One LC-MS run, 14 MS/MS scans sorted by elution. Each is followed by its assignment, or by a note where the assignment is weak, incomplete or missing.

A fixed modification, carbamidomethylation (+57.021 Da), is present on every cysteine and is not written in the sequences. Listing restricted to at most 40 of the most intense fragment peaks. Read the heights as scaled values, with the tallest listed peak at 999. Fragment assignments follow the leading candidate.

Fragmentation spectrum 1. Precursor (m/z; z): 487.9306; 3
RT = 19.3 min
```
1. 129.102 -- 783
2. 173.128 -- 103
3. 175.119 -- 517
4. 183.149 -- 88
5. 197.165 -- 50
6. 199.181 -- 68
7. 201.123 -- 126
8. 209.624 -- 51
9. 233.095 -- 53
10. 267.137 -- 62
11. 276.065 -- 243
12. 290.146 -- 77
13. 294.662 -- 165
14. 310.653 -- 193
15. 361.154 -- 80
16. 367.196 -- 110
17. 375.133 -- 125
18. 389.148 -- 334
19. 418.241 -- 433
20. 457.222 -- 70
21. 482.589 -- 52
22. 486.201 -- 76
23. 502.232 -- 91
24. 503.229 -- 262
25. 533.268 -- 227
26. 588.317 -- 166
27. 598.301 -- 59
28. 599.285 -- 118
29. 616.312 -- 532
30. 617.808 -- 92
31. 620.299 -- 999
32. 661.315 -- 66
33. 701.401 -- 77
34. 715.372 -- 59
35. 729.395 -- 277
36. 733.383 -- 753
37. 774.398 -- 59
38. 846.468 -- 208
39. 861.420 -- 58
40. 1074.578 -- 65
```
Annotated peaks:
175.12 → y1 +R
290.15 → y2 +D
418.24 → y3 +K
209.62 → y3++
533.27 → y4 +D
267.14 → y4++
620.30 → y5 +S
310.65 → y5++
733.38 → y6 +L
367.20 → y6++
846.47 → y7 +I
1074.58 → y9 +DI
617.81 → y10++ +C
503.23 → b4
616.31 → b5 +I
729.40 → b6 +I
715.37 → y6-H2O
486.20 → b4-NH3
598.30 → b5-H2O
599.29 → b5-NH3
588.32 → a5
701.40 → a6
173.13 → internal LS-CO
201.12 → internal LS
276.07 → internal CD
375.13 → internal VCD
389.15 → internal CDI
502.23 → internal CDII
Rank 1: KVCDIILSDKDR [0.99]
Monoisotopic mass: 1460.7657 Da
Explained intensity: 80%
Backbone bonds with an ion: 10 of 11
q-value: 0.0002
Species: Acetivibrio thermocellus

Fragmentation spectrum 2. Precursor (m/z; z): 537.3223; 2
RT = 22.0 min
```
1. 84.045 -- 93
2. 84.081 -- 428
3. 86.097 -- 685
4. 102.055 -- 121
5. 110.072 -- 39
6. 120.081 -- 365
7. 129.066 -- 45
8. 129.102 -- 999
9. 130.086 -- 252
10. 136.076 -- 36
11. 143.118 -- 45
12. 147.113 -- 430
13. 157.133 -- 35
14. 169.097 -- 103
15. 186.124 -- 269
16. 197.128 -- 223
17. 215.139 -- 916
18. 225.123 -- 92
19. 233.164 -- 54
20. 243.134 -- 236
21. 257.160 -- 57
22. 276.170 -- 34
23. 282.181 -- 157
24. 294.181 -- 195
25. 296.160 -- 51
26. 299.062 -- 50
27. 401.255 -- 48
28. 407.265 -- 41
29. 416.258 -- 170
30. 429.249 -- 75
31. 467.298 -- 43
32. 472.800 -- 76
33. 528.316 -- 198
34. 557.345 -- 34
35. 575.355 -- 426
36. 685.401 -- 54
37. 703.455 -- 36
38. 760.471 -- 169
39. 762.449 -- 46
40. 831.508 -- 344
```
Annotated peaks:
147.11 → y1 +K
294.18 → y2 +F
407.27 → y3 +L
575.36 → y5 +PA
703.46 → y6 +K
760.47 → y7 +G
831.51 → y8 +A
416.26 → y8++
472.80 → y9++ +L
243.13 → b2 +EL
129.10 → y1-H2O
130.09 → y1-NH3
276.17 → y2-H2O
225.12 → b2-H2O
296.16 → b3-H2O
762.45 → b8-H2O
102.06 → a1
215.14 → a2
528.32 → prec-H2O++
129.07 → internal AG
169.10 → internal PA
186.12 → internal GK
257.16 → internal AGK
282.18 → internal PAL
429.25 → internal PALF
84.05 → imm(E-H2O)
84.08 → imm(K-NH3)
86.10 → imm(L/I)
120.08 → imm(F)
Rank 1: ELAGKPALFK [0.99]
Monoisotopic mass: 1072.6281 Da
Explained intensity: 92%
Backbone bonds with an ion: 8 of 9
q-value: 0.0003
Species: Acetivibrio thermocellus

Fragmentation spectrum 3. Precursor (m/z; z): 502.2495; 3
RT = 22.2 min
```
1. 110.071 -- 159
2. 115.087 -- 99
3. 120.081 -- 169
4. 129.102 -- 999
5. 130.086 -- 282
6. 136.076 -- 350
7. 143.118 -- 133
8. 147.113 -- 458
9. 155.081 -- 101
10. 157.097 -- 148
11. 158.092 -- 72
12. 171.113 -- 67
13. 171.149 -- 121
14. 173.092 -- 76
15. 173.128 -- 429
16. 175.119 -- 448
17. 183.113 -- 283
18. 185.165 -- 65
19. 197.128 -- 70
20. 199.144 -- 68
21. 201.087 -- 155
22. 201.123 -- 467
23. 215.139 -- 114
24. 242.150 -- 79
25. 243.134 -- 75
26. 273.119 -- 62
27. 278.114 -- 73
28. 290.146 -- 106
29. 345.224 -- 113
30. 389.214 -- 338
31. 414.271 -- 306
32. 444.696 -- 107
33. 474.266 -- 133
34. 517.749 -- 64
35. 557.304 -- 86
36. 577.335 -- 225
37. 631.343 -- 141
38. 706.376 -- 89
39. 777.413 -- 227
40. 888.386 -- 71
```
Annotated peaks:
175.12 → y1 +R
290.15 → y2 +D
389.21 → y3 +V
631.34 → y5 +EI
158.09 → y1-NH3
273.12 → y2-NH3
Rank 1: VKLEDCEEIVDR [0.90]
Monoisotopic mass: 1503.7239 Da
Explained intensity: 15%
Backbone bonds with an ion: 4 of 11
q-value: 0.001
Species: Acetivibrio thermocellus

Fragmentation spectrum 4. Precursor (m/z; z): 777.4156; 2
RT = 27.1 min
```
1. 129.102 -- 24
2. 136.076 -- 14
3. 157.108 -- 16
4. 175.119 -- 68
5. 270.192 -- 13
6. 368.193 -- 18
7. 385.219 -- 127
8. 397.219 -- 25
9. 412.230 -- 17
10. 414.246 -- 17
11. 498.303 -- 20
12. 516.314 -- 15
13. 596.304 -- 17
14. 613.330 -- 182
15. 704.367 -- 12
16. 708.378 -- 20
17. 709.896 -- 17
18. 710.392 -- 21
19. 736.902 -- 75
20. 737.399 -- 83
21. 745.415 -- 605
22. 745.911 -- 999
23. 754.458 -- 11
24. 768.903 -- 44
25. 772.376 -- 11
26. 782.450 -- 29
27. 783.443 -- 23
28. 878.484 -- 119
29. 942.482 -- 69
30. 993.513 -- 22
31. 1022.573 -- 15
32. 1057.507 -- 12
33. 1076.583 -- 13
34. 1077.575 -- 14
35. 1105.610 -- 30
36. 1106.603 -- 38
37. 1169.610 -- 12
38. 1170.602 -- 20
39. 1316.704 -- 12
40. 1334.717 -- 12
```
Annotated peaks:
175.12 → y1 +R
414.25 → y4 +PAA
772.38 → y7 +PM(+15.99)N
942.48 → y9 +GL
1169.61 → y11 +IN
270.19 → b2 +RL
385.22 → b3 +D
498.30 → b4 +I
782.45 → b7 +NGL
157.11 → y1-H2O
397.22 → y4-NH3
708.38 → y7-CH4SO
878.48 → y9-CH4SO
1105.61 → y11-CH4SO
368.19 → b3-NH3
1076.58 → b10-CH4SO
754.46 → a7
745.42 → prec-CH4SO++
768.90 → prec-NH3++
745.91 → prec-CH4SO++ isotope
Rank 1: RLDINGLPM(+15.99)NPAAR [0.99]
Monoisotopic mass: 1552.8144 Da
Explained intensity: 78%
Backbone bonds with an ion: 7 of 13
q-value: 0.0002
Species: Acetivibrio thermocellus

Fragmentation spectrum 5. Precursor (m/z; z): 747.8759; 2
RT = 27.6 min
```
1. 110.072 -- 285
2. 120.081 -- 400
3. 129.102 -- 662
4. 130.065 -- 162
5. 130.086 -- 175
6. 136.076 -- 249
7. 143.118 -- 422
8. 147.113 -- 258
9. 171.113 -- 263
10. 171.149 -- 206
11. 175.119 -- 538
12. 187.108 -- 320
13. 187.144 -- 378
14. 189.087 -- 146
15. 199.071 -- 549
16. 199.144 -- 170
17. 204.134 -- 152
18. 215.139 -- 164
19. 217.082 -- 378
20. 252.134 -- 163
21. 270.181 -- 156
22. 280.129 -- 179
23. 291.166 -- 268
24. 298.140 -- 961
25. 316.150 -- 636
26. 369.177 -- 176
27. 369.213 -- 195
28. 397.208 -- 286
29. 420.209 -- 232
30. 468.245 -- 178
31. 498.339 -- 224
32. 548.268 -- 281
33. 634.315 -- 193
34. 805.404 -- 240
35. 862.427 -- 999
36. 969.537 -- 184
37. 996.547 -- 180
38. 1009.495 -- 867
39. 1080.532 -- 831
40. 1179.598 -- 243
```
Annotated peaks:
147.11 → y1 +K
204.13 → y2 +G
291.17 → y3 +S
420.21 → y4 +E
548.27 → y5 +Q
805.40 → y8 +GTV
862.43 → y9 +G
1009.50 → y10 +F
1080.53 → y11 +A
1179.60 → y12 +V
217.08 → b2 +ES
316.15 → b3 +V
129.10 → y1-H2O
130.09 → y1-NH3
187.11 → y2-NH3
199.07 → b2-H2O
298.14 → b3-H2O
397.21 → b4-H2O
468.25 → b5-H2O
189.09 → a2
143.12 → internal VA-CO
171.11 → internal VA
171.15 → internal VV-CO
199.14 → internal VV
270.18 → internal VVA
120.08 → imm(F)
Rank 1: ESVVAFGGTVQESGK [0.99]
Monoisotopic mass: 1493.7362 Da
Explained intensity: 76%
Backbone bonds with an ion: 11 of 14
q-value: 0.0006
Species: Methanothermobacter thermautotrophicus

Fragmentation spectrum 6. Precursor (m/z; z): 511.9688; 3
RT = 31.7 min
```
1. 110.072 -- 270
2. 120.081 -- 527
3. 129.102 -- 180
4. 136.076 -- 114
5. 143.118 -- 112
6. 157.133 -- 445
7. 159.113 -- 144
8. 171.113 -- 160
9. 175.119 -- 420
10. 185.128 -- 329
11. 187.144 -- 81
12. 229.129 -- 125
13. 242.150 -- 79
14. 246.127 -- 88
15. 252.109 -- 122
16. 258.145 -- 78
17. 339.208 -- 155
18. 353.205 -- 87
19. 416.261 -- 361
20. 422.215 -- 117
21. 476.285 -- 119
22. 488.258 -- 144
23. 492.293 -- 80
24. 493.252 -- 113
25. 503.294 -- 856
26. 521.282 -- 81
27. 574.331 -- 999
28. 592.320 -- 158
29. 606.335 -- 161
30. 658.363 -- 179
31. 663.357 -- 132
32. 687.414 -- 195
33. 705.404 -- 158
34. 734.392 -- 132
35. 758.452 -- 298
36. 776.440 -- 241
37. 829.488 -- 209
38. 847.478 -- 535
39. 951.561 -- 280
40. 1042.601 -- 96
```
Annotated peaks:
175.12 → y1 +R
416.26 → y4 +GIA
503.29 → y5 +S
574.33 → y6 +A
687.41 → y7 +I
758.45 → y8 +A
829.49 → y9 +A
1042.60 → y11 +NV
185.13 → b2 +IA
492.29 → b5 +AVH
606.34 → b6 +N
705.40 → b7 +V
353.21 → b7++
776.44 → b8 +A
847.48 → b9 +A
229.13 → y2-NH3
157.13 → a2
143.12 → internal AV-CO
171.11 → internal AV
242.15 → internal AAV
252.11 → internal HN
258.15 → internal SGI
422.22 → internal AVHN
110.07 → imm(H)
Rank 1: IAAVHNVAAIASGIAR [0.99]
Monoisotopic mass: 1532.8787 Da
Explained intensity: 71%
Backbone bonds with an ion: 10 of 15
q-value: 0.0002

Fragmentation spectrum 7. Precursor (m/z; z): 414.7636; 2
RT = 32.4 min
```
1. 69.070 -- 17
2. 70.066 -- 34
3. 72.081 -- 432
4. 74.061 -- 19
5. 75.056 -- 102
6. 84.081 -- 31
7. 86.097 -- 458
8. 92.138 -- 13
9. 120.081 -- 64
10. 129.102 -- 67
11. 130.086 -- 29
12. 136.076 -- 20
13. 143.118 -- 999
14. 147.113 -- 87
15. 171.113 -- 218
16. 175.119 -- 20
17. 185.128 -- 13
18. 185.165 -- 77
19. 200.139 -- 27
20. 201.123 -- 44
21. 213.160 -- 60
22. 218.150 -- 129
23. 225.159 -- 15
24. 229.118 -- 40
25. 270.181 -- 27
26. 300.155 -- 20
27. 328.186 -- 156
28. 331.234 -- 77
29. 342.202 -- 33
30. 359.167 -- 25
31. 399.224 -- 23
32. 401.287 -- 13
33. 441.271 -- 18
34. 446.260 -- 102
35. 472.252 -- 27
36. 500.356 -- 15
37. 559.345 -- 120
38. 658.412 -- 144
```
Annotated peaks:
147.11 → y1 +K
218.15 → y2 +A
331.23 → y3 +I
559.35 → y5 +DL
213.16 → b2 +LV
270.18 → b3 +G
129.10 → y1-H2O
130.09 → y1-NH3
200.14 → y2-H2O
201.12 → y2-NH3
185.17 → a2
185.13 → internal IA
229.12 → internal DL
342.20 → internal DLI
399.22 → internal GDLI
72.08 → imm(V)
84.08 → imm(K-NH3)
86.10 → imm(L/I)
Rank 1: LVGDLIAK [0.80]

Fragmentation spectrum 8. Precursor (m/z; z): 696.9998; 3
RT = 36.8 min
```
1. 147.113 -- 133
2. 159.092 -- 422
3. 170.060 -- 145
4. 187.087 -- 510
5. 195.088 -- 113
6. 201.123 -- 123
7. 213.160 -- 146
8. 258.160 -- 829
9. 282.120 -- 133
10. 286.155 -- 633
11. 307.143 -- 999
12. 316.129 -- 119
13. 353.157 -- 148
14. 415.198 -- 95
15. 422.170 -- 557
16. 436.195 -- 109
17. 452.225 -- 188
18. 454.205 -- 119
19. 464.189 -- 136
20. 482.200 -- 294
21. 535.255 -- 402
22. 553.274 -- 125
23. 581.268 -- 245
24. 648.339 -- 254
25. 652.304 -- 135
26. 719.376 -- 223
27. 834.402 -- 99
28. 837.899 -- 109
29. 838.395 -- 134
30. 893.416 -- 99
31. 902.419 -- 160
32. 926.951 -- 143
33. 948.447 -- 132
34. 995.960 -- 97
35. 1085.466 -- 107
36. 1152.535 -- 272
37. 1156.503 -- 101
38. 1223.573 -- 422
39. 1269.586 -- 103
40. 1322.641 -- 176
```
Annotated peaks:
147.11 → y1 +K
307.14 → y2 +C
422.17 → y3 +D
535.26 → y4 +I
648.34 → y5 +L
719.38 → y6 +A
834.40 → y7 +D
948.45 → y8 +N
1152.54 → y10 +GF
1223.57 → y11 +A
1322.64 → y12 +V
837.90 → y16++
902.42 → y17++ +E
286.16 → b2 +VW
415.20 → b3 +E
893.42 → y17-H2O++
258.16 → a2
195.09 → internal GH
282.12 → internal SGH
316.13 → internal WE
353.16 → internal ASGH
159.09 → imm(W)
838.40 → y16++ isotope
Rank 1: VWEASGHVAGFNDALIDCK [0.98]
Monoisotopic mass: 2087.9735 Da
Explained intensity: 70%
Backbone bonds with an ion: 13 of 18
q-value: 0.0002
Species: Tepidanaerobacter acetatoxydans

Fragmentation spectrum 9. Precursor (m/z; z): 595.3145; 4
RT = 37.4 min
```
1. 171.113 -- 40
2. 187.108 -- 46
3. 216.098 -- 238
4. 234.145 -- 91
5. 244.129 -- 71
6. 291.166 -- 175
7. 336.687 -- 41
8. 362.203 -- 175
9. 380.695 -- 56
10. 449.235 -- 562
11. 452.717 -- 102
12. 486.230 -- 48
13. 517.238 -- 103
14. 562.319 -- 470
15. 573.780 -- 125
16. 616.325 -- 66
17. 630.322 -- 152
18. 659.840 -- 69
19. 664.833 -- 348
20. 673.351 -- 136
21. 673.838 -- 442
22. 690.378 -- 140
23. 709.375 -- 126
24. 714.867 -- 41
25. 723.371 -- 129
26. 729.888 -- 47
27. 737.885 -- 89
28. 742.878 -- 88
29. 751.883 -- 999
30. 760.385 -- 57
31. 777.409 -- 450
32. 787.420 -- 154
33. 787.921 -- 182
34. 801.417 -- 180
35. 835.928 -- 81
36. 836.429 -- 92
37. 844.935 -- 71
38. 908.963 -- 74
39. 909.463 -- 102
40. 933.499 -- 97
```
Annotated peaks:
234.15 → y2 +SK
291.17 → y3 +G
362.20 → y4 +A
449.24 → y5 +S
562.32 → y6 +I
690.38 → y7 +Q
777.41 → y8 +S
933.50 → y10 +GV
486.23 → b4
452.72 → b7++ +FRD
517.24 → b8++ +E
573.78 → b9++ +L
630.32 → b10++ +L
673.84 → b11++ +S
723.37 → b12++ +V
751.88 → b13++ +G
801.42 → b14++ +V
844.94 → b15++ +S
908.96 → b16++ +Q
673.35 → y7-NH3
336.69 → y7-H2O++
760.39 → y8-NH3
380.70 → y8-NH3++
664.83 → b11-H2O++
742.88 → b13-H2O++
835.93 → b15-H2O++
187.11 → internal SV
216.10 → internal SQ
244.13 → internal SVG
836.43 → b15-H2O++ isotope
909.46 → b16++ isotope
Rank 1: ERAEFRDELLSVGVSQISAGSK [0.99]
Monoisotopic mass: 2377.2238 Da
Explained intensity: 88%
Backbone bonds with an ion: 15 of 21
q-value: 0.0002
Species: Acetivibrio thermocellus

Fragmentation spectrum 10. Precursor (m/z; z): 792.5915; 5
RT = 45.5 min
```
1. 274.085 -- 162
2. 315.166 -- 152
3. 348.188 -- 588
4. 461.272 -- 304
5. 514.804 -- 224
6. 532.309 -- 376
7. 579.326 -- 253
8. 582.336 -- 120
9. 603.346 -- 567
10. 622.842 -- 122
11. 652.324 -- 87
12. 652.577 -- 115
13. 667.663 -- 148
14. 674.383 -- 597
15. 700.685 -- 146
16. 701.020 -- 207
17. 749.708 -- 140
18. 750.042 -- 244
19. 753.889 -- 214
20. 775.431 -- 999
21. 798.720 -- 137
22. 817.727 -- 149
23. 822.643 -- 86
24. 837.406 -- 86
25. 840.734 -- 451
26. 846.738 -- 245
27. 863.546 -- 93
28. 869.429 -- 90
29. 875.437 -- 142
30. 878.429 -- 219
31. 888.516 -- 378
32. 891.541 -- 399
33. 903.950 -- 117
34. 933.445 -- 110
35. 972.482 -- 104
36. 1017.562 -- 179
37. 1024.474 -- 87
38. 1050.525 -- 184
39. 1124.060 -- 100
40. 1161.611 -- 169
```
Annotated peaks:
348.19 → y3 +SNK
461.27 → y4 +I
532.31 → y5 +A
603.35 → y6 +A
674.38 → y7 +A
775.43 → y8 +T
888.52 → y9 +I
1017.56 → y10 +E
1161.61 → y12 +GS
582.34 → b5
891.54 → b8 +PLV
514.80 → b9++ +H
579.33 → b10++ +E
622.84 → b11++ +S
753.89 → b13++ +FD
903.95 → b15++ +WN
972.48 → b16++ +H
667.66 → b17+++ +G
1050.53 → b18++ +V
700.69 → b18+++
1124.06 → b19++ +F
749.71 → b19+++
798.72 → b20+++ +M(+15.99)
817.73 → b21+++ +G
846.74 → b22+++ +S
933.45 → b24+++ +IM(+15.99)
1024.47 → b27+++ +GSE
863.55 → a8
315.17 → internal ISN
701.02 → b18+++ isotope
750.04 → b19+++ isotope
Rank 1: RPNTIPLVHESFDWNHGVFM(+15.99)GSIM(+15.99)GSEITAAAISNK [0.99]
Monoisotopic mass: 3957.9142 Da
Explained intensity: 85%
Backbone bonds with an ion: 23 of 35
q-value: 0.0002
Species: Acetivibrio thermocellus

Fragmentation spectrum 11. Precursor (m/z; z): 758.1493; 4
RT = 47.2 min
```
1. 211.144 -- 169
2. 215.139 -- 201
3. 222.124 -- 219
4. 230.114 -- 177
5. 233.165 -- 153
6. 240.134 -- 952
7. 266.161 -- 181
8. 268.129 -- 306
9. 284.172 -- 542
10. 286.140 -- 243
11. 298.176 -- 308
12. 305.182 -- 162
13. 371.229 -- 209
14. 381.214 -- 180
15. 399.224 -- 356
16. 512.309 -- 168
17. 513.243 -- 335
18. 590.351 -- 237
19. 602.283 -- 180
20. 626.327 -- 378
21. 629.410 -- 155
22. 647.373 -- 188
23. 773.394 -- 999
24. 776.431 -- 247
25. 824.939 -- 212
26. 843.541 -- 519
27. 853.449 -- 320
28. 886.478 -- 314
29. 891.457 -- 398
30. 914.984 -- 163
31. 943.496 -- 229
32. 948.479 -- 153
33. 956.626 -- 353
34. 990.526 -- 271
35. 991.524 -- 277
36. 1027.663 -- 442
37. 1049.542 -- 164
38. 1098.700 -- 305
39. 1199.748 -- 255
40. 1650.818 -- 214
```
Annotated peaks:
284.17 → y2 +HK
513.24 → y4 +ND
626.33 → y5 +I
773.39 → y6 +F
886.48 → y7 +I
1049.54 → y8 +Y
1650.82 → y13
266.16 → y2-H2O
240.13 → b2-H2O
268.13 → internal PST-H2O
286.14 → internal PST
399.22 → internal PSTI
512.31 → internal PSTII
602.28 → internal PLFED
Rank 1: EKPSTIILTTSHAPLFEDYIFINDHK [0.90]
Monoisotopic mass: 3028.5546 Da
Explained intensity: 45%
Backbone bonds with an ion: 7 of 25
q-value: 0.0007
Species: Acetivibrio thermocellus

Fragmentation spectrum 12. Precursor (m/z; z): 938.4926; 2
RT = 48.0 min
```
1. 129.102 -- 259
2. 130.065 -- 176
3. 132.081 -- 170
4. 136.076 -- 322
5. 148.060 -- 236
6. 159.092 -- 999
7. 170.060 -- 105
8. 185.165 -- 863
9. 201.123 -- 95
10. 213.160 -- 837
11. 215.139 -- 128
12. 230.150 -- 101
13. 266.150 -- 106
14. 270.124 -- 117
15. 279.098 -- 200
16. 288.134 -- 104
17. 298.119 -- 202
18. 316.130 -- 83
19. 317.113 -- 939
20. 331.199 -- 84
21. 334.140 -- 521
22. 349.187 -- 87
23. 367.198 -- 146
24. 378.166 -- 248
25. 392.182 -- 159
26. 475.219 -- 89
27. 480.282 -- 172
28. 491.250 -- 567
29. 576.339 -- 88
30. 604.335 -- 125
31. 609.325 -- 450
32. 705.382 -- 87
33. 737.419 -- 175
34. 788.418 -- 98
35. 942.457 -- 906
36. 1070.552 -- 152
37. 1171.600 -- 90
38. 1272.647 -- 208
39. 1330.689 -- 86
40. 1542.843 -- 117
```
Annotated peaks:
148.06 → y1 +E
334.14 → y2 +W
942.46 → y8
1070.55 → y9 +K
1171.60 → y10 +T
1272.65 → y11 +T
213.16 → b2 +IV
491.25 → b4 +YD
604.34 → b5 +I
705.38 → b6 +T
1542.84 → b14
316.13 → y2-H2O
788.42 → b7-H2O
185.17 → a2
576.34 → a5
215.14 → internal IT
230.15 → internal TK
266.15 → internal PPA
279.10 → internal YD
331.20 → internal TTK
367.20 → internal PPAT
378.17 → internal VYD
392.18 → internal YDI
480.28 → internal PPATI
609.33 → internal PPATIE
136.08 → imm(Y)
159.09 → imm(W)
Rank 1: IVYDITTKPPATIEWE [0.99]
Monoisotopic mass: 1874.9666 Da
Explained intensity: 76%
Backbone bonds with an ion: 8 of 15
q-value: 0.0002
Species: Acetivibrio thermocellus

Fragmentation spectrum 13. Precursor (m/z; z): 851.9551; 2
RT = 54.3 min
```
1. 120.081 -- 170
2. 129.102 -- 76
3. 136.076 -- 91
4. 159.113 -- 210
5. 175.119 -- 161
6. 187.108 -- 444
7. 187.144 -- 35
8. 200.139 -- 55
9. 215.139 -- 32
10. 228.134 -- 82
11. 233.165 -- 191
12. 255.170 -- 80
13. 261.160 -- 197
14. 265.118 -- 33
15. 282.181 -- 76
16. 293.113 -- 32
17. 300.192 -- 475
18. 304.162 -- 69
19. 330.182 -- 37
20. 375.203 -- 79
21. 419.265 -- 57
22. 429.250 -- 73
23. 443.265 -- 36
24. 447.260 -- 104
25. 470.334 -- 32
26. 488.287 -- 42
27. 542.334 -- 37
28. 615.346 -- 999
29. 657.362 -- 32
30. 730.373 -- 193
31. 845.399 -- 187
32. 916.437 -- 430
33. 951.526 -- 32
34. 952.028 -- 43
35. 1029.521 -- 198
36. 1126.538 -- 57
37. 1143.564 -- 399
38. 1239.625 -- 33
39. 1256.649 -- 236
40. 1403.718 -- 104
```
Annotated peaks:
175.12 → y1 +R
304.16 → y2 +E
615.35 → y5 +PTI
730.37 → y6 +D
845.40 → y7 +D
916.44 → y8 +A
1029.52 → y9 +L
1143.56 → y10 +N
1256.65 → y11 +L
1403.72 → y12 +F
187.11 → b2 +SV
300.19 → b3 +L
447.26 → b4 +F
1126.54 → y10-NH3
1239.63 → y11-NH3
282.18 → b3-H2O
429.25 → b4-H2O
542.33 → b5-H2O
657.36 → b6-NH3
159.11 → a2
419.27 → a4
187.14 → internal TI-CO
200.14 → internal LN-CO
215.14 → internal TI
228.13 → internal LN
233.17 → internal LF-CO
261.16 → internal LF
375.20 → internal FLN
488.29 → internal LFLN
120.08 → imm(F)
Rank 1: SVLFLNLADDPTIER [0.99]
Monoisotopic mass: 1701.8938 Da
Explained intensity: 92%
Backbone bonds with an ion: 11 of 14
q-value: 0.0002
Species: Coprothermobacter proteolyticus

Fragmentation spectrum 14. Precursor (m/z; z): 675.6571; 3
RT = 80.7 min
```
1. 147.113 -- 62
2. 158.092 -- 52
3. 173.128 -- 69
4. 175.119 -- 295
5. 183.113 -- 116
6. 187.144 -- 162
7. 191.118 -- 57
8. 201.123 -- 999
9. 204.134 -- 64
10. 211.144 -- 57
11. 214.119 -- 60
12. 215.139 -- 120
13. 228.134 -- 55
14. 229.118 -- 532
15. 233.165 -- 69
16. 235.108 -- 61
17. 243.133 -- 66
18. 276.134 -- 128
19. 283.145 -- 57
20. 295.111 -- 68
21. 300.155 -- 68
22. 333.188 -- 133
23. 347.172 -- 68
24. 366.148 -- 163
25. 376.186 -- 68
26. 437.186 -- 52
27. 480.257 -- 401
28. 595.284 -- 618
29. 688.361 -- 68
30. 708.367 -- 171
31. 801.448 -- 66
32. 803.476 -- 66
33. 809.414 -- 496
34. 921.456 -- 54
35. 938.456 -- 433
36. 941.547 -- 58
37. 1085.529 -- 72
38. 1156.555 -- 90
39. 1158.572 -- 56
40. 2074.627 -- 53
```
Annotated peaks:
175.12 → y1 +R
333.19 → y3 +SA
480.26 → y4 +F
595.28 → y5 +D
708.37 → y6 +L
809.41 → y7 +T
938.46 → y8 +E
1085.53 → y9 +F
1156.56 → y10 +A
229.12 → b2 +DL
376.19 → b3 +F
158.09 → y1-NH3
201.12 → a2
187.14 → internal TL-CO
215.14 → internal TL
235.11 → internal FS
276.13 → internal FQ
295.11 → internal FM(+15.99)
347.17 → internal FQA
366.15 → internal AFM(+15.99)
437.19 → internal AFM(+15.99)A
Rank 1: DLFQAFM(+15.99)AFETLDFSAR [0.99]
Monoisotopic mass: 2023.9350 Da
Explained intensity: 81%
Backbone bonds with an ion: 11 of 16
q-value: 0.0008
Species: Thermoclostridium stercorarium

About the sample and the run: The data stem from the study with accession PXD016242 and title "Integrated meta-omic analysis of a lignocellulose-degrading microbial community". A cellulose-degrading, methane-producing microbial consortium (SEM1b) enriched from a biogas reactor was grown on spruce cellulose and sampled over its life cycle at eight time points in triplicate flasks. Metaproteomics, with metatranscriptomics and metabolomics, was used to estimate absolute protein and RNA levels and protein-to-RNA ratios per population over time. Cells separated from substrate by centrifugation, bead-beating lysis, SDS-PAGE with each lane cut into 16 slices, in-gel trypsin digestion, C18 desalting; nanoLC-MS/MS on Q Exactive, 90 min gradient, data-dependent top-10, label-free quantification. Sample details: organism: SEM1b microbial consortium (Ruminiclostridium thermocellum, Coprothermobacter proteolyticus, Methanothermobacter thermautotrophicus and others); material: cells from culture; medium: spruce cellulose medium; time: 23 h. Proteolytic enzyme: trypsin. Instrument: Q Exactive (fragmentation by HCD).